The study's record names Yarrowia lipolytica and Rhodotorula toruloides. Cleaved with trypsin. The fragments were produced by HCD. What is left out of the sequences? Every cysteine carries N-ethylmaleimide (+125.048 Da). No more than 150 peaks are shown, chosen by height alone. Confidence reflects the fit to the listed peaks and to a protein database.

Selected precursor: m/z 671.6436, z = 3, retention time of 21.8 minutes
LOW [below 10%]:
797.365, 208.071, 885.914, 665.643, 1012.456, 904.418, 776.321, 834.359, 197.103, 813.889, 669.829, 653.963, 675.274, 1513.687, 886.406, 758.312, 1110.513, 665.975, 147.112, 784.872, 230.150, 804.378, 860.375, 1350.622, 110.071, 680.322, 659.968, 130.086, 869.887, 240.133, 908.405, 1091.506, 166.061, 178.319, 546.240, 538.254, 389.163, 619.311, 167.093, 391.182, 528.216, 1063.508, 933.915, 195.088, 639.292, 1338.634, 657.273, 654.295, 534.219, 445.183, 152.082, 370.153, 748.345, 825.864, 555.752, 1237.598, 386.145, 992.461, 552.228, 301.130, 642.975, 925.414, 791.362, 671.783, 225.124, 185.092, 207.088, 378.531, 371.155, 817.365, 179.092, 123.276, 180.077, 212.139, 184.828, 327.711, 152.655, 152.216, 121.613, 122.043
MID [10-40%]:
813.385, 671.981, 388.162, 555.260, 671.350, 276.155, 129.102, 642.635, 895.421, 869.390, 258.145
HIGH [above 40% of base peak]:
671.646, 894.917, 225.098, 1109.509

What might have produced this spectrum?
SHYGTETKPSQGTTFDEK
Conf.: 0.99

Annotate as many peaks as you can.
671.646 = prec+++, 894.917 = y16++, 225.098 = b2, 1109.509 = y10, 813.385 = y15++, 671.981 = prec+++ M+1, 388.162 = b3, 555.260 = y10++, 276.155 = y2, 129.102 = y1-H2O, 642.635 = y17+++, 895.421 = y16++ M+1, 869.390 = b16++, 258.145 = y2-H2O, 797.365 = y7, 885.914 = y16-H2O++, 665.643 = prec-H2O+++, 1012.456 = y9, 904.418 = b8, 776.321 = b7, 197.103 = a2, 813.889 = y15++ M+1, 669.829 = y12++, 675.274 = b6, 758.312 = b7-H2O, 1110.513 = y10 M+1, 665.975 = prec-H2O+++ M+1, 147.112 = y1, 784.872 = y14++, 230.150 = internal TK, 804.378 = y15-H2O++, 860.375 = b16-H2O++, 110.071 = H immonium, 130.086 = y1-NH3, 869.887 = b16++ M+1, 908.405 = y8-NH3, 1091.506 = y10-H2O, 538.254 = y4, 389.163 = internal GTET, 619.311 = y11++, 391.182 = y3, 528.216 = b5-H2O, 933.915 = b17++, 639.292 = y5, 445.183 = b4, 370.153 = b3-H2O, 1237.598 = y11, 301.130 = internal HY, 925.414 = y8, 185.092 = internal PS, 207.088 = b2-H2O, 212.139 = internal TK-H2O